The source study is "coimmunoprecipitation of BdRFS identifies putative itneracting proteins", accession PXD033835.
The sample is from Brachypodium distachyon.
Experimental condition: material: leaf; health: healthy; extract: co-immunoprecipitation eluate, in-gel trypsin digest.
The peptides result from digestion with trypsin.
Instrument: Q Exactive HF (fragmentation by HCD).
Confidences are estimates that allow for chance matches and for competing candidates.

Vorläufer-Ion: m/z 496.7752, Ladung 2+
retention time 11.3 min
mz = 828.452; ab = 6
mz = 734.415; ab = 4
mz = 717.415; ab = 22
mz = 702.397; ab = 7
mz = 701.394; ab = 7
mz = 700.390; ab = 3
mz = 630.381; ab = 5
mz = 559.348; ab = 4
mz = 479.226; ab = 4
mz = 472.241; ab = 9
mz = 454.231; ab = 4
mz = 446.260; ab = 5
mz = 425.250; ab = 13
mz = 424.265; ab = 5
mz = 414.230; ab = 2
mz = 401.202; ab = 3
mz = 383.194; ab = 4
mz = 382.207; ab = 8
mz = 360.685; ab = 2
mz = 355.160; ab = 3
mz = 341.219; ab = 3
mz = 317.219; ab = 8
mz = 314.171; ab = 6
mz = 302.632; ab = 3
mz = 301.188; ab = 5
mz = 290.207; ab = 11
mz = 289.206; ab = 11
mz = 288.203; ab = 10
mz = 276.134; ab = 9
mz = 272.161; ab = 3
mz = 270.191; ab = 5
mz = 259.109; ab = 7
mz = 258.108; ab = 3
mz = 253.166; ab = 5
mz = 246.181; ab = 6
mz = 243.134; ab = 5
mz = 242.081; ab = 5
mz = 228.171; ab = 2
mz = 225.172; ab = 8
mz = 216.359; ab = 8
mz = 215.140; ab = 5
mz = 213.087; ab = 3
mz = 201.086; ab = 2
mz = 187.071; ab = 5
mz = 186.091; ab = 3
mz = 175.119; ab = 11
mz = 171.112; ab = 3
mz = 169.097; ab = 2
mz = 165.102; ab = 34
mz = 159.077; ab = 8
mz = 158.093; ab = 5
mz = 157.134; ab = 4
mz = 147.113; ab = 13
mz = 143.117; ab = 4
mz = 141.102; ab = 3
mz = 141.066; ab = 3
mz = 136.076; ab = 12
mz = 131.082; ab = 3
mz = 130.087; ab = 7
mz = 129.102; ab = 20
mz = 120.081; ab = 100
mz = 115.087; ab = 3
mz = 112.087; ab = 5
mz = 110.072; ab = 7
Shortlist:
  FQSALEAVK - 99%
PTMs: none | Monoisotopic mass: 991.5338 Da | Matched intensity: 45% | Backbone bonds with an ion: 7 of 8 | Protein's organism: Brachypodium distachyon
Annotation: 120.081 is Imm-F; 129.102 is y1-H2O; 130.087 is y1-NH3; 147.113 is y1; 228.171 is y2-H2O; 246.181 is y2; 259.109 is b2-NH3; 272.161 is SAL internal; 276.134 is b2; 314.171 is ALE internal; 317.219 is y3; 401.202 is SALE internal; 414.230 is y8-H2O^2; 446.260 is y4; 559.348 is y5; 630.381 is y6; 700.390 is y7-NH3; 717.415 is y7; 828.452 is y8-NH3